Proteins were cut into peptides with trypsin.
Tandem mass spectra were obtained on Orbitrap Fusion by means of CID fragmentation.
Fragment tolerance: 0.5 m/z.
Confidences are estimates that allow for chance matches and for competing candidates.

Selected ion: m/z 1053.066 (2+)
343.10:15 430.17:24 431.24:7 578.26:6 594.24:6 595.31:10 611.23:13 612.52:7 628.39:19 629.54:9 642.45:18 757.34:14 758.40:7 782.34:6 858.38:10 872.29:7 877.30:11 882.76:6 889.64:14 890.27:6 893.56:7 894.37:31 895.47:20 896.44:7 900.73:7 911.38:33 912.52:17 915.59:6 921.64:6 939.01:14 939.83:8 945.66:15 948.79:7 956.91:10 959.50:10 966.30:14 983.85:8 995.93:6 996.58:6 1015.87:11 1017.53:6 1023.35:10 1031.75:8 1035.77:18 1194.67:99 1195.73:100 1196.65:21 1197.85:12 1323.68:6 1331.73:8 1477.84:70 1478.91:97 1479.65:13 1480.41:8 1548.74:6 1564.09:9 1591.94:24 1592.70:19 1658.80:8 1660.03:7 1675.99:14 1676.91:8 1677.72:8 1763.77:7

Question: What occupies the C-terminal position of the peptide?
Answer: Arginine [R].

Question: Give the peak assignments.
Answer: 343.10 (y3); 430.17 (y4); 642.45 (y6); 757.34 (y7); 983.85 (y9); 1194.67 (y11); 1323.68 (y12); 1477.84 (y14); 1591.94 (y15); 945.66 (y18++); 628.39 (b6); 782.34 (b8); 911.38 (b9); 1675.99 (b16); 611.23 (b6-NH3); 893.56 (b9-H2O); 894.37 (b9-NH3); 1331.73 (b13-NH3); 1658.80 (b16-NH3); 431.24 (y4 iso1); 629.54 (b6 iso1); 758.40 (y7 iso1); 895.47 (b9-NH3 iso1); 912.52 (b9 iso1); 1676.91 (b16 iso1)

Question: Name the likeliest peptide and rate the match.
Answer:
1. TNIGQNPGEPNLLDVISPAR | confident

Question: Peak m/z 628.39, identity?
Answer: The ion observed at m/z 628.39 is b6. It represents the first 6 residues (TNIGQN), charge 1+.

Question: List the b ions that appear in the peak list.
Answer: b6, b8, b9 and b16.